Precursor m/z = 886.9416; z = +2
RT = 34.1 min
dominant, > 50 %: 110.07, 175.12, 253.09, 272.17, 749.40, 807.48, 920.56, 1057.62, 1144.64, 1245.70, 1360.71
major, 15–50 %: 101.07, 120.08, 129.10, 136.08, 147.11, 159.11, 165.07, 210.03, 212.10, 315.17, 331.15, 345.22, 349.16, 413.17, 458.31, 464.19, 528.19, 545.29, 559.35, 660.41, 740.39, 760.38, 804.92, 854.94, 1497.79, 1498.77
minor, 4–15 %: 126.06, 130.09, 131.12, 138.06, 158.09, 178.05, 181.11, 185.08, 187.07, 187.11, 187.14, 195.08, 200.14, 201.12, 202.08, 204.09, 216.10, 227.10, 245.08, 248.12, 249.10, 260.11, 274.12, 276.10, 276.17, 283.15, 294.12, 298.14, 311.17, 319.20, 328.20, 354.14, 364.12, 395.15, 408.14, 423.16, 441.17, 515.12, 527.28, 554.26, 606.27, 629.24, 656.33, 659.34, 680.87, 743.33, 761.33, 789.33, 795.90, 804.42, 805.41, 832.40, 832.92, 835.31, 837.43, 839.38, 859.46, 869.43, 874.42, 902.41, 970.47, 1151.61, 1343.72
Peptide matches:
#1 M[Oxidation]QHDTSHLFTTLGLR - 0.99
Modified residues: oxidation on M1 | Molecular formula: C76H121N23O24S | Error: +0.6 ppm | Matched intensity: 64% | Backbone bonds with an ion: 12 of 14 | Protein: Disintegrin and metalloproteinase domain-containing protein 29 (ADAM29, Q9UKF5) | Location: 281-295 | Taxon: Homo sapiens | Observed mass: 1771.869 Da | Stretches of unproven order: M1-Q2, G13-L14
Peak assignments:
mz,ion
175.12,y1
345.22,y3
458.31,y4
559.35,y5
660.41,y6
807.48,y7
920.56,y8
1057.62,y9
1144.64,y10
1245.70,y11
1360.71,y12
680.87,y12 2+
1497.79,y13
749.40,y13 2+
276.10,b2
413.17,b3
528.19,b4
629.24,b5
158.09,y1-NH3
328.20,y3-NH3
1343.72,y12-NH3
740.39,y13-H2O 2+
804.42,y14-H2O 2+
804.92,y14-NH3 2+
212.10,b2-CH4SO
349.16,b3-CH4SO
395.15,b3-H2O
464.19,b4-CH4SO
789.33,b7-CH4SO
835.31,b7-H2O
854.94,prec-CH4SO 2+
253.09,internal HD
354.14,internal HDT
441.17,internal HDTS
101.07,imm Q
110.07,imm H
120.08,imm F

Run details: Origin (species): Homo sapiens. Sample conditions: material: ejaculated spermatozoa. Proteins were digested with trypsin. Precursors were fragmented using HCD.